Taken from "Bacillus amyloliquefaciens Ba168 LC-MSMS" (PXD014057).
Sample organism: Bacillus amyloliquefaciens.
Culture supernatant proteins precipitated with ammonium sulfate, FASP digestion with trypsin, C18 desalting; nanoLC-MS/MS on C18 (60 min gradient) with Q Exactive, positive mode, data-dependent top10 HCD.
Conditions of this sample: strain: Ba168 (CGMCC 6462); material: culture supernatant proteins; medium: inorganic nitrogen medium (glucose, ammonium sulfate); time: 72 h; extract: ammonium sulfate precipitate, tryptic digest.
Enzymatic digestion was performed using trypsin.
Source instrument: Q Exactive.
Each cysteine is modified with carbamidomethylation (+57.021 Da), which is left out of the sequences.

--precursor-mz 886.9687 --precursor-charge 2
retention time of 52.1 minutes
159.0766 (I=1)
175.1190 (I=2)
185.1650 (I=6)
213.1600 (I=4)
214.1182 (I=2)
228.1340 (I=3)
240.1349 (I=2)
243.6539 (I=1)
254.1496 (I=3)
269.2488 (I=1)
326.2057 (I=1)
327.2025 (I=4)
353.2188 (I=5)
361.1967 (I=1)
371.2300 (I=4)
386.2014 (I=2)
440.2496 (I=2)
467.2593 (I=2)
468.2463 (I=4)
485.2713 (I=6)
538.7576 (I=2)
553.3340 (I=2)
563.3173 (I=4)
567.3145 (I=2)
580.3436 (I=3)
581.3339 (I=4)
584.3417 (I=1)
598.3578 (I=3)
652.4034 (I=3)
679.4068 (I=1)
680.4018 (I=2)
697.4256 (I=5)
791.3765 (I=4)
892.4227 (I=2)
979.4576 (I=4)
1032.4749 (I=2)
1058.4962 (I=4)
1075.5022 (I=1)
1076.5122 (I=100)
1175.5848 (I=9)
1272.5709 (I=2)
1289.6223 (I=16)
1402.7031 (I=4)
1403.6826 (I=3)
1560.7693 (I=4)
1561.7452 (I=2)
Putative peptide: LVGTLNVPSTGGTQSWR
Est. probability: 99%
Modified residues: none; Monoisotopic mass: 1771.9217 Da; Intensity explained: 82%; Cleavages seen: 10 of 16; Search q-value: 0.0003; Precursor neutral mass: 1771.923 Da; Order taken from the database: L1-V2, G3-T4, G11-S15
Peak labels: 159.0766 internal GT, 175.1190 y1, 185.1650 a2, 213.1600 b2, 214.1182 internal NV, 228.1340 internal LN, 327.2025 internal LNV, 353.2188 b4-H2O, 361.1967 y2, 371.2300 b4, 386.2014 internal GTLN, 538.7576 y10++, 580.3436 b6-H2O, 581.3339 b6-NH3, 598.3578 b6, 679.4068 b7-H2O, 680.4018 b7-NH3, 697.4256 b7, 791.3765 y7, 892.4227 y8, 979.4576 y9, 1058.4962 y10-H2O, 1076.5122 y10, 1175.5848 y11, 1289.6223 y12, 1402.7031 y13, 1560.7693 y15